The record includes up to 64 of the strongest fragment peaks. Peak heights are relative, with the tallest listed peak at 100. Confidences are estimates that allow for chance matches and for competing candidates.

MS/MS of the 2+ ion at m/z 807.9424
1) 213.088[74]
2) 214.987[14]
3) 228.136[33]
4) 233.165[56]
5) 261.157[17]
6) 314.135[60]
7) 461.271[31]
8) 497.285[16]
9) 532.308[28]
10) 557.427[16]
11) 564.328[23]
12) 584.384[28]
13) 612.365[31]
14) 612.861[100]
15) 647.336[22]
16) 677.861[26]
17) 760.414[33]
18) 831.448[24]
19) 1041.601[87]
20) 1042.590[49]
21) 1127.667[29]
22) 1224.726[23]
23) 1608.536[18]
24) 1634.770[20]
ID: LFPDTPLALDANK(+72.02)K, probability 75% or none of these, probability 25%
Explained peaks: 233.165 [a2], 261.157 [b2], 314.135 [internal PDT], 461.271 [y3], 532.308 [y4], 647.336 [y5], 677.861 [y12 2+], 760.414 [y6], 831.448 [y7], 1041.601 [y9]

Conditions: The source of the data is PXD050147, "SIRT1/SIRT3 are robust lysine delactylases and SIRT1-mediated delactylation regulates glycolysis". Organism(s): Homo sapiens. Digestion: trypsin. Tandem mass spectra were obtained on Q Exactive HF by means of HCD fragmentation.